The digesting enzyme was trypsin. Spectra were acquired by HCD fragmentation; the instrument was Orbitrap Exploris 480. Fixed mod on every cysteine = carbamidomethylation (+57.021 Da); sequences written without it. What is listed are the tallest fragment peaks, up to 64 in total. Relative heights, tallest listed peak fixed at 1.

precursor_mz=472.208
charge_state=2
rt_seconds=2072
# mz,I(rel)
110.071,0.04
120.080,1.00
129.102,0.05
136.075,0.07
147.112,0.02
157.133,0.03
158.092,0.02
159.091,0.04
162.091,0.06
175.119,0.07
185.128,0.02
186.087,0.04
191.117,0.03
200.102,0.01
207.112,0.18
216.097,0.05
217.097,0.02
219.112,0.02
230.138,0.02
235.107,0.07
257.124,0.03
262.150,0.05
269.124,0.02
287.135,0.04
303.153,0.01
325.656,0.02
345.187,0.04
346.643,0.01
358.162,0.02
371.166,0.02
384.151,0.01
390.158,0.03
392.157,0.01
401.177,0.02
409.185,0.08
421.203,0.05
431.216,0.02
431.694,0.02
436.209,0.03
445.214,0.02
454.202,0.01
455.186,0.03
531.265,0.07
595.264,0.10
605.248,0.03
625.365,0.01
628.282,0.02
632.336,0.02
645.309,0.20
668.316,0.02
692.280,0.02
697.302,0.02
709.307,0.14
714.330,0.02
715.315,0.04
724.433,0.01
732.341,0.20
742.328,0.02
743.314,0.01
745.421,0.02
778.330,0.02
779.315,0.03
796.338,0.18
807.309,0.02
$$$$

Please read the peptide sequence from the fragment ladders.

The neutral mass calculated from the precursor m/z 472.208 and charge 2+ is 942.401 Da.

In the y series, reading runs from the C-terminus and begins at water plus a proton (19.018):
y1 175.119: +156.101 = R
y2 262.150: +87.031 = S
y3 409.185: +147.035 = M(+15.99)
y4 595.264: +186.079 = W
y5 709.307: +114.043 = N
y6 796.338: +87.031 = S
Remaining mass between the last y ion and MH+: 147.07 = F

The sequence assigned to this spectrum is FSNWM[Oxidation]SR, and its computed mass is 942.402 Da.

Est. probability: 0.99
Peaks accounted for:
| m/z | ion |
|---|---|
| 120.080 | F immonium |
| 645.309 | y(5)-CH4SO |
| 732.341 | y(6)-CH4SO |
| 207.112 | a(2) |
| 796.338 | y(6) |
| 709.307 | y(5) |
| 595.264 | y(4) |
| 409.185 | y(3) |
| 531.265 | y(4)-CH4SO |
| 235.107 | b(2) |
| 175.119 | y(1) |
| 262.150 | y(2) |
| 345.187 | y(3)-CH4SO |
| 159.091 | W immonium |
| 779.315 | y(6)-NH3 |
| 390.158 | y(6)-NH3^2+ |
| 158.092 | y(1)-NH3 |
| 778.330 | y(6)-H2O |
| 692.280 | y(5)-NH3 |
| 217.097 | b(2)-H2O |
| 392.157 | y(3)-NH3 |
| 346.643 | y(5)-NH3^2+ |